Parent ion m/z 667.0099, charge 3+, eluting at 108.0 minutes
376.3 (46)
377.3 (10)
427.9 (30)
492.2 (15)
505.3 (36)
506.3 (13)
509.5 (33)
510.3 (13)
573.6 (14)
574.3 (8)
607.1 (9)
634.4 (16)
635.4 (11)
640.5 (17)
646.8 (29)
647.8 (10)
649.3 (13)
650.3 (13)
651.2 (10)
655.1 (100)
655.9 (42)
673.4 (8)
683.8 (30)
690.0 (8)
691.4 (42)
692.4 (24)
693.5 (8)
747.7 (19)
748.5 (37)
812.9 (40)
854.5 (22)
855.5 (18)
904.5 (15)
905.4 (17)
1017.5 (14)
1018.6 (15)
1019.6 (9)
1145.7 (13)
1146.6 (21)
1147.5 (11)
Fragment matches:
m/z 376.3: y1+ +K(+229.16)
m/z 505.3: y2+ +E
m/z 634.4: y3+ +E
m/z 691.4: y4+ +G
m/z 854.5: y5+ +Y
m/z 427.9: y5++
m/z 492.2: y6++ +Q
m/z 904.5: b6+
m/z 1017.5: b7+ +I
m/z 509.5: b7++
m/z 1145.7: b8+ +Q
m/z 573.6: b8++
m/z 655.1: b9++ +Y
m/z 673.4: y4-H2O+
m/z 377.3: y1+ M+1
m/z 506.3: y2+ M+1
m/z 692.4: y4+ M+1
Assignment: (+229.16)-NESGTWIQYGEEK(+229.16) [99%]
Modified residues: a TMT 6/10/11-plex tag on the N-terminus and a TMT 6/10/11-plex tag on K13 | Chemical formula: C83[13C]8H137N19[15N]2O29 | Calculated monoisotopic mass: 1998.0100 Da | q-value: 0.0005 | Protein match: Zinc finger CCCH-type antiviral protein 1 (ZC3HAV1, Q7Z2W4) | Species: Homo sapiens | Observed mass: 1998.008 Da

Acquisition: The specimen is from Homo sapiens. Peptides were produced with trypsin as the protease. The instrument in this experiment was Orbitrap Fusion; ions were fragmented by CID. Fragment tolerance: 0.5 m/z.